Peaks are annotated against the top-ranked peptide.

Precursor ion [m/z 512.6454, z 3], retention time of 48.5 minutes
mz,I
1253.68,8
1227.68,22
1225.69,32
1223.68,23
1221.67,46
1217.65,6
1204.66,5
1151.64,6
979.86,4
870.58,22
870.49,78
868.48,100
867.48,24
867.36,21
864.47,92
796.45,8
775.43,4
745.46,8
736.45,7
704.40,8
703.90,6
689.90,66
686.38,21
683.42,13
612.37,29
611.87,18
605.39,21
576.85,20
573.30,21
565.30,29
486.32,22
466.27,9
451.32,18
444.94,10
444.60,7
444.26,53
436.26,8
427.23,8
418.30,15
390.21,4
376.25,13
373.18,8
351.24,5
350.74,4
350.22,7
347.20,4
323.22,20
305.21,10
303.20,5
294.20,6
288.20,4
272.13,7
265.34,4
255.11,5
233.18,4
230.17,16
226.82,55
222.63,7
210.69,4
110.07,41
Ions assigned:
451.32 → y1 +K(tmtpro)
605.39 → y3 +PG
303.20 → y3++
486.32 → y6++ +PIR
436.26 → b1 +(tmtpro)-M
565.30 → b2 +E
775.43 → b4 +PI
466.27 → b5++ +R
305.21 → cleaved tag
Interpretation: (tmtpro)-MEPIRPGK(tmtpro)
Probability: 0.90
Modifications: a TMTpro tag on the N-terminus and a TMTpro tag on K8; Chemical formula: C56[13C]14H120N14[15N]4O17S; Precursor mass error: -0.5 ppm; Share of listed intensity explained: 11%; Bonds covered: 5 of 7; Taxon: Bdellovibrio bacteriovorus; Neutral mass: 1534.914 Da; Order not shown by the fragments: P3-I4, P6-G7

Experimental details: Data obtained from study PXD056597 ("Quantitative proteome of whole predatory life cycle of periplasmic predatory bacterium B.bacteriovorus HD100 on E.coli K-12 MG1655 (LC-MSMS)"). The origin of the sample is Bdellovibrio bacteriovorus HD100. Experimental condition: strain: HD100 and K-12 MG1655; material: cell pellet; genotype: wild type; medium: Ca/HEPES buffer. Enzyme used for proteolysis: trypsin. MS used: Orbitrap Fusion Lumos.